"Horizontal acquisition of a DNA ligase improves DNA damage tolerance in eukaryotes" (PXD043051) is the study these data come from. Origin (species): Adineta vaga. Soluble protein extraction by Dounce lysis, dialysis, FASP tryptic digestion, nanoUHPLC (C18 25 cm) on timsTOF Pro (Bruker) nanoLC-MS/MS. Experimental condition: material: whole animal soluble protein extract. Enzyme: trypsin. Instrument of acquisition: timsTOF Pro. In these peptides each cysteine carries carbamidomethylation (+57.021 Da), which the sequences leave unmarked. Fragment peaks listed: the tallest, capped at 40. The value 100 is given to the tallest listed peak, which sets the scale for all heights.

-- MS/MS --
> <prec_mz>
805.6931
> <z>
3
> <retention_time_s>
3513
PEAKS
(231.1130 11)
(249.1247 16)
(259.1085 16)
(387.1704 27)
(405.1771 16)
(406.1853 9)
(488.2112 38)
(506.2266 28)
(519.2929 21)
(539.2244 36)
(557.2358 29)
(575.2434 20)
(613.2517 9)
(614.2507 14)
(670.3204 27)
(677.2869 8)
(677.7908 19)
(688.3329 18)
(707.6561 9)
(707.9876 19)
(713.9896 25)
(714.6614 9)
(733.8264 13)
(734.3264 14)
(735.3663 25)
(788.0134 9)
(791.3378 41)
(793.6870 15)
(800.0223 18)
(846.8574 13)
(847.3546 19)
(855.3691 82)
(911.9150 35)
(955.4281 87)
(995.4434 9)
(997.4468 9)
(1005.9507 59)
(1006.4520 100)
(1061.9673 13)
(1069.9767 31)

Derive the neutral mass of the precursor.
2414.057 Da; that is (m/z − 1.00728) times 3.

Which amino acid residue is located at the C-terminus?
It is arginine (R).

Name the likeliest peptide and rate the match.
1) EFQTSIQDLQDDMESEKESR | 0.99

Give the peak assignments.
249.12 is a2, 259.11 is b2-H2O, 387.17 is b3-H2O, 405.18 is b3, 488.21 is b4-H2O, 506.23 is b4, 519.29 is y4, 575.24 is b5-H2O, 613.25 is y10 2+, 677.29 is y11 2+, 688.33 is b6-H2O, 733.83 is y12 2+, 734.33 is y12 2+ M+1, 735.37 is y6, 791.34 is y13 2+, 800.02 is precursor-NH3 3+, 846.86 is y14-NH3 2+, 847.35 is y14-NH3 2+ M+1, 855.37 is y14 2+, 911.92 is y15 2+, 955.43 is y16 2+, 995.44 is y8, 997.45 is y17-NH3 2+, 1005.95 is y17 2+, 1006.45 is y17 2+ M+1, 1069.98 is y18 2+

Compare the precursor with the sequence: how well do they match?
From the calculated m/z, 805.6921, an error of +1.3 ppm follows.

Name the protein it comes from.
Uncharacterized protein (EDS130_LOCUS8955, A0A813YHI3, Adineta ricciae), residues 716 to 735 (other genes whose proteins hold it: 6).